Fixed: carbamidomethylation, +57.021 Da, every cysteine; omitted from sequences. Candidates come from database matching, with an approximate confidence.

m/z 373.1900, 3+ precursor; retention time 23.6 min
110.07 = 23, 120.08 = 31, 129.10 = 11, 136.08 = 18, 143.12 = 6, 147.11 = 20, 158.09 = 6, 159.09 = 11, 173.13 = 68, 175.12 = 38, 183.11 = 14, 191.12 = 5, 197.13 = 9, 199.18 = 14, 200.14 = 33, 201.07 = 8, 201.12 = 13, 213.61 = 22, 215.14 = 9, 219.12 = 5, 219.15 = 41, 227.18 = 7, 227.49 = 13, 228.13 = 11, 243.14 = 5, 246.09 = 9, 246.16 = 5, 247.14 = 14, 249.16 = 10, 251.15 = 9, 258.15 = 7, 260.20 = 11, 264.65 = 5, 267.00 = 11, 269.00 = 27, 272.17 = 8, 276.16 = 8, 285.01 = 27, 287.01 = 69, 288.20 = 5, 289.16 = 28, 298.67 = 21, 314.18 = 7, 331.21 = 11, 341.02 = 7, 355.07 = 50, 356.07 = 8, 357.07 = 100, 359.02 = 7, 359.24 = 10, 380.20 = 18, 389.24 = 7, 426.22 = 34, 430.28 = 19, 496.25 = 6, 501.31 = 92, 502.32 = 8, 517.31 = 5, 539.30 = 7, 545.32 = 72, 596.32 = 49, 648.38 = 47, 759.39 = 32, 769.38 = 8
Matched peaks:
175.12: y1 +R
289.16: y3 +GG
426.22: y4 +H
213.61: y4++
539.30: y5 +L
596.32: y6 +G
298.67: y6++
759.39: y7 +Y
380.20: y7++
246.09: b2 +MN
158.09: y1-NH3
110.07: immonium H
136.08: immonium Y
First choice: MNLYGLHGGR - almost certain
Precursor error: -1.5 ppm | Matched intensity: 23% | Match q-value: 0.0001 | Measured neutral mass: 1116.548 Da

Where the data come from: The analysed material came from Bos taurus. For digestion, trypsin was used. MS2 spectra: HCD, acquired on Q Exactive HF.